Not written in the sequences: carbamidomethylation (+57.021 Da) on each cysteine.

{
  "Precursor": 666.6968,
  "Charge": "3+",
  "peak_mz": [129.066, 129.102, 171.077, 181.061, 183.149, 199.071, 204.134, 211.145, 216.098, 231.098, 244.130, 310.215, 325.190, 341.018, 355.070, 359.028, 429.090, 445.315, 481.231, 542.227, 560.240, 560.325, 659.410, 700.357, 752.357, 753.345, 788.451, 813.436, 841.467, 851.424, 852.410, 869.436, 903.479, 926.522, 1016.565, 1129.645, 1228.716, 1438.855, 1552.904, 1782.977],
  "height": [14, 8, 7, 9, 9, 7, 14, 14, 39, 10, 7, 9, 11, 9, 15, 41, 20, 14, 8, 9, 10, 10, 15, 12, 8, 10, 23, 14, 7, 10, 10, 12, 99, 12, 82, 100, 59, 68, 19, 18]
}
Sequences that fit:
1. TNTENPLVLIDEVDKIGK (prob. 99%)
Explained intensity: 79%
Cleavages seen: 12 of 17
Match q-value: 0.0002
Protein match: Lon protease homolog, mitochondrial (LOC113493795, A0A7E5VH18)
Location: 584-601
Species: Trichoplusia ni
Precursor neutral mass: 1997.069 Da
Annotation: 129.102 y1-H2O, 183.149 int PL-CO, 199.071 b2-NH3, 204.134 y2, 211.145 int PL, 216.098 b2, 231.098 int TE, 244.130 int DK, 310.215 int PLV, 325.190 int NPL, 445.315 y4, 542.227 b5-H2O, 659.410 y6, 752.357 b7-H2O, 753.345 b7-NH3, 788.451 y7, 841.467 y15(2+), 851.424 b8-H2O, 852.410 b8-NH3, 869.436 b8, 903.479 y8, 1016.565 y9, 1129.645 y10, 1228.716 y11, 1438.855 y13, 1552.904 y14, 1782.977 y16

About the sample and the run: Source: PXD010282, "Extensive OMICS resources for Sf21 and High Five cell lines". Species listed for the study: Spodoptera frugiperda and Trichoplusia ni. Peptides were produced with trypsin as the protease. Fragments with a clear isotope pattern were recalculated as singly charged ions.